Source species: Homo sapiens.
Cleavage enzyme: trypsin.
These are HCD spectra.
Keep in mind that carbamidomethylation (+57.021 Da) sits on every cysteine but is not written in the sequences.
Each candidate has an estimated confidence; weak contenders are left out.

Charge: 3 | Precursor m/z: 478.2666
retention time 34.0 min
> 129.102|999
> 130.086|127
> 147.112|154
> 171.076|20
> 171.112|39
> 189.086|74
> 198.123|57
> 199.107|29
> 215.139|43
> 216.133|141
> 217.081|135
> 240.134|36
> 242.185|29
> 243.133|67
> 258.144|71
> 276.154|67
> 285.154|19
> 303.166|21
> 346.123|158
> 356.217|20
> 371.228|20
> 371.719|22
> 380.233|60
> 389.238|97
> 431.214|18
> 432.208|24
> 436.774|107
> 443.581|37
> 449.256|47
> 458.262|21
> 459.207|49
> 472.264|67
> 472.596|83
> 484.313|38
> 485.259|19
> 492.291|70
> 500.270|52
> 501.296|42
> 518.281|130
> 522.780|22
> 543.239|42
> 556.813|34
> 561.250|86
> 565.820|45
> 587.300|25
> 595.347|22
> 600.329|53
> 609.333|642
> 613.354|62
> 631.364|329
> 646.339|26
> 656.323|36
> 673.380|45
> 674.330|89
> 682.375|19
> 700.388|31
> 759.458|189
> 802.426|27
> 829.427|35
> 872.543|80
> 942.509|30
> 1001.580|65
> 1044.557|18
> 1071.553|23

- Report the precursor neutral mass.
  With 1.00728 as the proton mass, (m/z − 1.00728) × 3 = 1431.778 Da.

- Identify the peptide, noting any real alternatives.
  SKSEEIKIELEK, 99%

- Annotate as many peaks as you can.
  y(1)-H2O+ (129.10); y(1)-NH3+ (130.09); y(1)+ (147.11); internal SE-CO (189.09); b(2)-H2O+ (198.12); b(2)-NH3+ (199.11); internal EI-CO (215.14); b(2)+ (216.13); internal SE (217.08); internal IK (242.19); internal EI (243.13); y(2)-H2O+ (258.14); y(2)+ (276.15); b(3)-H2O+ (285.15); b(3)+ (303.17); internal SEE (346.12); internal IEL (356.22); y(3)-H2O+ (371.23); y(6)-NH3++ (371.72); y(6)++ (380.23); y(3)+ (389.24); b(4)+ (432.21); y(7)++ (436.77); b(8)-H2O++ (449.26); b(8)++ (458.26); internal SEEI (459.21); parent-H2O+++ (472.26); parent-NH3+++ (472.60); internal EIKI (484.31); internal IELE (485.26); y(8)-H2O++ (492.29); y(4)-H2O+ (500.27); y(8)++ (501.30); y(4)+ (518.28); b(9)++ (522.78); b(5)-H2O+ (543.24); y(9)-H2O++ (556.81); b(5)+ (561.25); y(9)++ (565.82); y(10)-H2O++ (600.33); y(10)++ (609.33); y(5)-H2O+ (613.35); y(5)+ (631.36); a(6)+ (646.34); b(6)-H2O+ (656.32); y(11)++ (673.38); b(6)+ (674.33); y(6)+ (759.46); b(7)+ (802.43); y(7)+ (872.54); y(8)+ (1001.58); b(9)+ (1044.56)

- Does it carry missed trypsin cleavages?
  The missed-cleavage count is 2, with no cut after K2 and K7.

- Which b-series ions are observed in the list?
  b2, b3, b4, b5, b6, b7, b8 and b9.

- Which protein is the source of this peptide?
  HAUS augmin-like complex subunit 1 (HAUS1, Q96CS2), residues 131 to 142.

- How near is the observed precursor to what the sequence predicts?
  Error -2.9 ppm vs. calculated m/z 478.2680.